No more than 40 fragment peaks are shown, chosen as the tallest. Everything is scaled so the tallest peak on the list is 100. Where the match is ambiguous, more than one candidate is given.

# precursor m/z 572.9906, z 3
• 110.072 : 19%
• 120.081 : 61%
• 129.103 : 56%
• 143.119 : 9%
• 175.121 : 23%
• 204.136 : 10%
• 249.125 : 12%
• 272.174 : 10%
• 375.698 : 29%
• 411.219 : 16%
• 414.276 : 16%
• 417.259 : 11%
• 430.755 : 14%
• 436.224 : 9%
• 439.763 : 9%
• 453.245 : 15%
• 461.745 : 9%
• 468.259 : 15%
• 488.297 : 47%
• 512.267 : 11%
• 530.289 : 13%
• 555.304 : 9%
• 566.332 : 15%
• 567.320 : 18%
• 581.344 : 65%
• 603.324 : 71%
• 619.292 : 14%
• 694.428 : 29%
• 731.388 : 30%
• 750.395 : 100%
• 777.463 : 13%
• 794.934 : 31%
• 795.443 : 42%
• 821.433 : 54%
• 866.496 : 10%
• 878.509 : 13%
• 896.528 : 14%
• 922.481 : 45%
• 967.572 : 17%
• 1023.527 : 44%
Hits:
* KPGANLLTTAFDANKR	0.99
Elemental formula: C75H125N23O23
Calculated mass: 1715.9319 Da
Intensity explained: 73%
Backbone bonds with an ion: 11 of 15
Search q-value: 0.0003
Precursor neutral mass: 1715.950 Da
Cleavage: one end was not made by the enzyme
Order not shown by the fragments: P2-N5, N14-K15
Interpreted peaks: y1 = 175.121, y3 = 417.259, y4 = 488.297, y5 = 603.324, y6 = 750.395, y6++ = 375.698, y7 = 821.433, y7++ = 411.219, y8 = 922.481, y8++ = 461.745, y9 = 1023.527, y9++ = 512.267, y15++ = 794.934, y15+++ = 530.289, b5 = 468.259, b6 = 581.344, b7 = 694.428, b9 = 896.528, b10 = 967.572, b8-H2O = 777.463, b9-H2O = 878.509, b9-H2O++ = 439.763, int. PGANL = 453.245, int. PGANLL = 566.332, imm F = 120.081

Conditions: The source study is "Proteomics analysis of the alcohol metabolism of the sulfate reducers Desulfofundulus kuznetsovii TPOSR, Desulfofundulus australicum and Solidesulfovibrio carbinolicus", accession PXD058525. Conditions of this sample: material: cells; genotype: wild type; treatment: electron donor: methanol; dose: 20 mM; medium: sulfate basal medium with cobalt and vitamin B12; time: mid-exponential phase. Peptides were produced with trypsin as the protease. Fragmentation by HCD; spectra measured on Orbitrap Exploris 480.